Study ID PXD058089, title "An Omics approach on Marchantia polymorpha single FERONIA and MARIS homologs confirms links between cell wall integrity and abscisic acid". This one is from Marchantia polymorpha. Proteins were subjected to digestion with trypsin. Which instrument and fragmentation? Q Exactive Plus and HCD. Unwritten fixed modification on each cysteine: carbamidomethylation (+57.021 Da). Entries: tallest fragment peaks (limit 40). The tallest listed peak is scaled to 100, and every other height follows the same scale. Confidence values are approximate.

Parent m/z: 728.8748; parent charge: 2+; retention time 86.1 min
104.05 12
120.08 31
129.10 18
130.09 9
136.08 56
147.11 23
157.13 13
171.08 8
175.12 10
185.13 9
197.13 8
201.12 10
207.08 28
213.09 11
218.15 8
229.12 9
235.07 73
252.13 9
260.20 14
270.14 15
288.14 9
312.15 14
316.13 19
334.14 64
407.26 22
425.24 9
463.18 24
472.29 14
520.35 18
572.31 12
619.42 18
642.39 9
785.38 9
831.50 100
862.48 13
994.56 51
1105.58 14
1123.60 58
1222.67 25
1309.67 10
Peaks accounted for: immonium M (104.05) | immonium F (120.08) | y1-18 (129.10) | y1-17 (130.09) | immonium Y (136.08) | y1 (147.11) | b2-64 (171.08) | VE-28 internal (201.12) | a2 (207.08) | PD internal (213.09) | VE internal (229.12) | b2 (235.07) | y2 (260.20) | b3-64 (270.14) | PDV internal (312.15) | b3-18 (316.13) | b3 (334.14) | y3 (407.26) | PDVL internal (425.24) | b4 (463.18) | y4 (520.35) | PDVLF internal (572.31) | y5 (619.42) | y7 (831.50) | y8 (994.56) | y9-18 (1105.58) | y9 (1123.60) | y10 (1222.67)
Putative peptide: M[+15.9949]SVEYPDVLFLK
Reliability: confident
Cleavages seen: 9 of 11
Species: Marchantia polymorpha
Measured neutral mass: 1455.735 Da
Residues whose order the peaks leave open: M1-S2, P6-D7